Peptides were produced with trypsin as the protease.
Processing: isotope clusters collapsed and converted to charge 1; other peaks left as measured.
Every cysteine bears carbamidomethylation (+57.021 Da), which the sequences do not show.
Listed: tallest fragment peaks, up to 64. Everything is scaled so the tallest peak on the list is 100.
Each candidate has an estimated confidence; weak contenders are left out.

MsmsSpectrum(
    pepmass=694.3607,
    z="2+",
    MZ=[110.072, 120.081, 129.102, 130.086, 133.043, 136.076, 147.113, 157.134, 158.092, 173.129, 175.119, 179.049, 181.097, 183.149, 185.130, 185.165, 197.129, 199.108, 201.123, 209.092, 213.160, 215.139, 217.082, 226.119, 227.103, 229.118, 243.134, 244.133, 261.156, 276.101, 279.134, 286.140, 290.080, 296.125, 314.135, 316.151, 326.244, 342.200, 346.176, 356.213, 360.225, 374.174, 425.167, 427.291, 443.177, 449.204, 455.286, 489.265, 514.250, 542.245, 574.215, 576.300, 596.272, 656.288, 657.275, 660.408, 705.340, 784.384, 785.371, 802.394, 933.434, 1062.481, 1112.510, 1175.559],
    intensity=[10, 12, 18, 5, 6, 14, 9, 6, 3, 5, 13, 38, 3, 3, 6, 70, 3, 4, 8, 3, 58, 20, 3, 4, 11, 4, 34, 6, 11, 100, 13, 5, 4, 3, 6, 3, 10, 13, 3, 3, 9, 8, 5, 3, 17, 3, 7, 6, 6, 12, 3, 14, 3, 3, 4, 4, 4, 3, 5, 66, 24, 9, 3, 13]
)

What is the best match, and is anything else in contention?
1. LVLEMPESEVNK [0.99]

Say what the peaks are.
129.102 [y1-H2O], 130.086 [y1-NH3], 147.113 [y1], 185.165 [a2], 199.108 [internal PE-CO], 201.123 [internal EV-CO], 209.092 [internal PE-H2O], 213.160 [b2], 215.139 [internal LE-CO], 217.082 [internal ES], 227.103 [internal PE], 229.118 [internal EV], 243.134 [internal LE], 261.156 [y2], 296.125 [internal PES-H2O], 314.135 [internal PES], 316.151 [internal SEV], 326.244 [b3], 342.200 [internal VLE], 360.225 [y3], 374.174 [internal LEM], 427.291 [a4], 443.177 [internal PESE], 455.286 [b4], 489.265 [y4], 542.245 [internal PESEV], 576.300 [y5], 656.288 [internal PESEVN], 705.340 [y6], 784.384 [y7-H2O], 785.371 [y7-NH3], 802.394 [y7], 933.434 [y8], 1062.481 [y9], 1175.559 [y10]

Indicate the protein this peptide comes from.
Seipin (LOC118277023, A0A9R0DFK5, Spodoptera frugiperda), residues 128 to 139; number of other genes with the same peptide: 1.

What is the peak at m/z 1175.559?
m/z 1175.559 = y10; the last 10 residues (LEMPESEVNK), charge 1+.

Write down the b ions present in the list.
b2, b3 and b4.

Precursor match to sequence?
Theoretical m/z = 694.3605, thus error = +0.3 ppm.